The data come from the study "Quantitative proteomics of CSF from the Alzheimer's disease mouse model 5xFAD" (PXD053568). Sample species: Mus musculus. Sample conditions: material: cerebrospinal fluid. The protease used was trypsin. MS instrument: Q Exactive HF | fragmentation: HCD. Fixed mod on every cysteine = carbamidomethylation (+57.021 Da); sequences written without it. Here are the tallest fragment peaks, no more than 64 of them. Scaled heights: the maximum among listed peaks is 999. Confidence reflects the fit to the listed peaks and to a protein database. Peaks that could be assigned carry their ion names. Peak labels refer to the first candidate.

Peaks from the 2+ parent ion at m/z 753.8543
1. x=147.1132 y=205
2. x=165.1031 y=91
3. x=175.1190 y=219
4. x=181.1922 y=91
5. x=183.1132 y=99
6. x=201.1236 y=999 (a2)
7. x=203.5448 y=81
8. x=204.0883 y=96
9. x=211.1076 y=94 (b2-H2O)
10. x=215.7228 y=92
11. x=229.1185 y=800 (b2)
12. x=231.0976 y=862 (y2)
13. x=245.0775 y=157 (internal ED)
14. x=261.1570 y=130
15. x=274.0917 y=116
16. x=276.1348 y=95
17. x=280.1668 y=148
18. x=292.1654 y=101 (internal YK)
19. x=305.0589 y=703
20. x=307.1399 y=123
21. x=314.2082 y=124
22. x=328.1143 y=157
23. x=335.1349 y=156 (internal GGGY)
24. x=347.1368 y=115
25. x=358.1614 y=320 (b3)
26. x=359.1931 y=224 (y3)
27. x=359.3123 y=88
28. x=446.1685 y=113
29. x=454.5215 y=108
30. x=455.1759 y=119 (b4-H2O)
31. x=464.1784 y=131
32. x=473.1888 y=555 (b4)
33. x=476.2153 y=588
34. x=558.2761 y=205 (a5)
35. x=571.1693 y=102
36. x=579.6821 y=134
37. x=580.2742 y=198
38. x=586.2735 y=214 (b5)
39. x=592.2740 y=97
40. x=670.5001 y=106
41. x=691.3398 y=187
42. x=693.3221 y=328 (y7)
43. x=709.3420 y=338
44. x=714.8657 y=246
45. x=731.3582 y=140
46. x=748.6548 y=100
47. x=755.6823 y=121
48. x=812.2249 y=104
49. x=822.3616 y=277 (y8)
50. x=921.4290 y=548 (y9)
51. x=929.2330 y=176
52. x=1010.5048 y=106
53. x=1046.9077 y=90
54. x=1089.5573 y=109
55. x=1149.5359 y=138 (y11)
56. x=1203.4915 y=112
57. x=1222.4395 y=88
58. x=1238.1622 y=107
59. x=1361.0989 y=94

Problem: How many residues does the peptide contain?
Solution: Peptide length = 14 residues.

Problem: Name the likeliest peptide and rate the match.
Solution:
1. DLEDIVEGGGYKPD: very strong, 99%

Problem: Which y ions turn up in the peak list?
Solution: y2, y3, y7, y8, y9 and y11.

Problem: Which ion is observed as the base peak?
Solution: m/z 201.1236 = a2; the first 2 residues (DL), charge 1+, minus CO.